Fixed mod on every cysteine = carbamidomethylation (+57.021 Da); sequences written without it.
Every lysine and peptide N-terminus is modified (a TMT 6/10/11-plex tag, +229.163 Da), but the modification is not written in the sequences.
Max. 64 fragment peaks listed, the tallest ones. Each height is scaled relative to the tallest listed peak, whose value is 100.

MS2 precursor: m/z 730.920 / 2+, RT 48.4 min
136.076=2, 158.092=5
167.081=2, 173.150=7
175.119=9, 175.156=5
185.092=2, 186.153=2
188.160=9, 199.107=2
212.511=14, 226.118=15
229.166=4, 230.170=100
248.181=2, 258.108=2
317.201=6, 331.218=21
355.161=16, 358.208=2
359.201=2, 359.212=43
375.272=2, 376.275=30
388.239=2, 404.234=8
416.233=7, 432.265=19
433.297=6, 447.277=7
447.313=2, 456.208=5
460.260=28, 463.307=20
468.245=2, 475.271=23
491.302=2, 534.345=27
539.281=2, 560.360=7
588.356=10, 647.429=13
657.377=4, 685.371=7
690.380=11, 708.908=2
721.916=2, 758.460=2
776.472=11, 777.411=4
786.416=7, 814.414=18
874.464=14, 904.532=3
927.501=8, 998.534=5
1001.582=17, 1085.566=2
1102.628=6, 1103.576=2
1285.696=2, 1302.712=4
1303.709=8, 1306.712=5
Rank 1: ETPQEIASK, probability 99%
Intensity explained: 69%
Bond coverage: 8 of 8
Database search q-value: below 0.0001
From protein: Sorbitol dehydrogenase (Sord, Q64442)
Organism: Mus musculus
Order taken from the database: none
Peak labels:
230.170  cleaved tag
359.212  b1
376.275  y1
460.260  b2
534.345  y3
331.218  a1
463.307  y2
432.265  a2
814.414  b5
1001.582  y7
355.161  int PQE
226.118  int PQ
647.429  y4
776.472  y5
927.501  b6
685.371  b4
786.416  a5
1102.628  y8
998.534  b7
456.208  int TPQE
657.377  a4
904.532  y6
199.107  int TP
468.245  int PQEI
721.916  parent-H2O(2+)
258.108  int QE
758.460  y5-H2O
539.281  int PQEIA
1085.566  b8

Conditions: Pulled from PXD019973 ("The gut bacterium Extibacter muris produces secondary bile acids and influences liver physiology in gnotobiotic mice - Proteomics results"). The biological source of the sample is Mus musculus. Experimental condition: material: liver. Protein cleavage by trypsin. The mass spectrometer used for acquisition was Q Exactive HF.